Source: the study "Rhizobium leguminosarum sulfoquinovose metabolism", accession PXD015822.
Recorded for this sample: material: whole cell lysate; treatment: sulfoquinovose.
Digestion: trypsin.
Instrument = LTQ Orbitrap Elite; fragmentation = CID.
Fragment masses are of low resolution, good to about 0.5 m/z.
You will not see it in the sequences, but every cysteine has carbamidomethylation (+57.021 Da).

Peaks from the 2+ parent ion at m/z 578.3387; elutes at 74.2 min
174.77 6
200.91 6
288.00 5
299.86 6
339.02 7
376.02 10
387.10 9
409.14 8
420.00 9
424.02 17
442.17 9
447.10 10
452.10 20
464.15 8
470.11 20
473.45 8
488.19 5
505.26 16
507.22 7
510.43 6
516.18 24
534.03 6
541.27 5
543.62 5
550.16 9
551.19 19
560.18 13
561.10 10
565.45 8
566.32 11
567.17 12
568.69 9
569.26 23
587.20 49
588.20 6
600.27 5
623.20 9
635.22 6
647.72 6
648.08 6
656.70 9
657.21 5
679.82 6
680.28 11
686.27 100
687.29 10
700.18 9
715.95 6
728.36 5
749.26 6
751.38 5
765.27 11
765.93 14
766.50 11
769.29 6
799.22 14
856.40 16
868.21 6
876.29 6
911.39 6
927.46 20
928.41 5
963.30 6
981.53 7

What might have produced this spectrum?
EVAGIVAEVIR (prob. 0.99)

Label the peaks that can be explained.
200.91 a_2 | 288.00 y_2 | 339.02 b_4-18 | 387.10 y_3 | 442.17 a_5 | 452.10 b_5-18 | 464.15 y_9^2 | 470.11 b_5 | 516.18 y_4 | 541.27 a_6 | 551.19 b_6-18 | 587.20 y_5 | 588.20 y_5 isotope | 686.27 y_6 | 687.29 y_6 isotope | 751.38 b_8-18 | 769.29 b_8 | 856.40 y_8 | 868.21 b_9 | 927.46 y_9 | 928.41 y_9 isotope | 981.53 b_10

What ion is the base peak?
m/z 686.27 = y_6; the last 6 residues (VAEVIR), charge 1+.

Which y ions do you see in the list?
y2, y3, y4, y5, y6, y8 and y9.

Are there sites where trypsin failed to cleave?
The peptide contains none.

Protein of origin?
Aminotransferase DegT (BMW22_17565, A0A1L3ZC41, Rhizobium leguminosarum), residues 359 to 369; the same sequence is also encoded elsewhere (other genes: 3).